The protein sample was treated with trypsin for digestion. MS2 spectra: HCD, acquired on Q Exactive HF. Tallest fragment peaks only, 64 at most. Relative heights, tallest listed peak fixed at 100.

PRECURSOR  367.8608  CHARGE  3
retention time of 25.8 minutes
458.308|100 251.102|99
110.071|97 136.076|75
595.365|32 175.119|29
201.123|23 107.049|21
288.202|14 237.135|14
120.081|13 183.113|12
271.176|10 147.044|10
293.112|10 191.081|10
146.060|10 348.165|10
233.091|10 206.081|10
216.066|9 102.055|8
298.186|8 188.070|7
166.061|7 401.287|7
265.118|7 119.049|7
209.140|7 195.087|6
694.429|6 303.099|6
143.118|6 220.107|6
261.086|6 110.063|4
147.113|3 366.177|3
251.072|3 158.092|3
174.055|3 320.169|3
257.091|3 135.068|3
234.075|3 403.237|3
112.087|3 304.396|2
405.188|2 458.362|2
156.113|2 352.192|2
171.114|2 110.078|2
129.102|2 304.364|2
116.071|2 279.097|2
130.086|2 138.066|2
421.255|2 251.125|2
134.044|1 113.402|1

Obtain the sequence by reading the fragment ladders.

Charge 3+ and m/z 367.8608 put the neutral mass of the precursor at 1100.561 Da.

y ions: C-terminus first, starting mass water plus a proton (19.018):
y1 175.119: +156.101 = R
y2 288.202: +113.083 = L/I
y3 401.287: +113.085 = L/I
y4 458.308: +57.021 = G
y5 595.365: +137.057 = H
y6 694.429: +99.064 = V
Last y -> MH+ (whole peptide): 407.14 = an open gap

Reading, N- to C-terminus: <407.14>VHGLLR (unresolved stretches are given as masses). L stands for leucine or isoleucine, which have the same mass.

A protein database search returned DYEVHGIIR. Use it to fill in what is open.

Gap 407.14 -> DYE (407.133)
The whole peptide comes to 1100.561 Da, against 1100.561 measured.

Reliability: 99%
Labelled peaks: 102.055 -> immonium E; 110.071 -> immonium H; 112.087 -> immonium R-NH3; 136.076 -> immonium Y; 143.118 -> int(GI-CO); 158.092 -> y1-NH3; 171.114 -> int(GI); 175.119 -> y1; 195.087 -> int(HG); 209.140 -> int(VH-CO); 237.135 -> int(VH); 251.102 -> a2; 261.086 -> b2-H2O; 265.118 -> int(YE-CO); 271.176 -> y2-NH3; 279.097 -> b2; 288.202 -> y2; 293.112 -> int(YE); 298.186 -> y5++; 348.165 -> int(EVH-H2O); 366.177 -> int(EVH); 401.287 -> y3; 403.237 -> y7-H2O++; 421.255 -> int(HGII); 458.308 -> y4; 595.365 -> y5; 694.429 -> y6